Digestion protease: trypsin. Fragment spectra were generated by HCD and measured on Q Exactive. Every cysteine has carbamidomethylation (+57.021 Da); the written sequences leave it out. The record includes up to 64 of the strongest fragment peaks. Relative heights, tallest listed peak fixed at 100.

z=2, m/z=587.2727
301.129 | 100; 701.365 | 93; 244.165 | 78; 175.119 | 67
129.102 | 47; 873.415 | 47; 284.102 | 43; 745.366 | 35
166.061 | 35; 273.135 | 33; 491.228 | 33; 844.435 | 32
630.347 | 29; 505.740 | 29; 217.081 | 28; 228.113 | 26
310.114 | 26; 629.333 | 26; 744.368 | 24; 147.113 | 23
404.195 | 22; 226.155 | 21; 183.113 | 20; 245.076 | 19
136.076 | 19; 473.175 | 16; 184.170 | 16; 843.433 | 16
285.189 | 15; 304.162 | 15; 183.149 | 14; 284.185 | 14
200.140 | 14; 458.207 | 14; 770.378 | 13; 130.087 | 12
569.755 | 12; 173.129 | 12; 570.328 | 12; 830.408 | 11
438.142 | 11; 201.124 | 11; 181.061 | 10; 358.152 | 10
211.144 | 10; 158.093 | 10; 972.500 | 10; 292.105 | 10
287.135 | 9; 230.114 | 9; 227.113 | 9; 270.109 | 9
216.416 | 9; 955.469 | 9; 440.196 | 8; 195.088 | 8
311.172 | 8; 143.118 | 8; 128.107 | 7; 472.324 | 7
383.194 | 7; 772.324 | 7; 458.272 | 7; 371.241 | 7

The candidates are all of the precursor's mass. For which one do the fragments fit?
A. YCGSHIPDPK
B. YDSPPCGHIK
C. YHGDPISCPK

Selected: C, YHGDPISCPK.

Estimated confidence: 99%
Marked peaks: 147.113: y1+; 244.165: y2+; 404.195: y3+; 491.228: y4+; 701.365: y6+; 873.415: y8+; 505.740: y9++; 301.129: b2+; 358.152: b3+; 473.175: b4+; 129.102: y1-H2O+; 130.087: y1-NH3+; 226.155: y2-H2O+; 273.135: a2+; 270.109: int(GDP); 310.114: int(HGD); 383.194: int(GDPI); 458.207: int(PISC); 136.076: immonium Y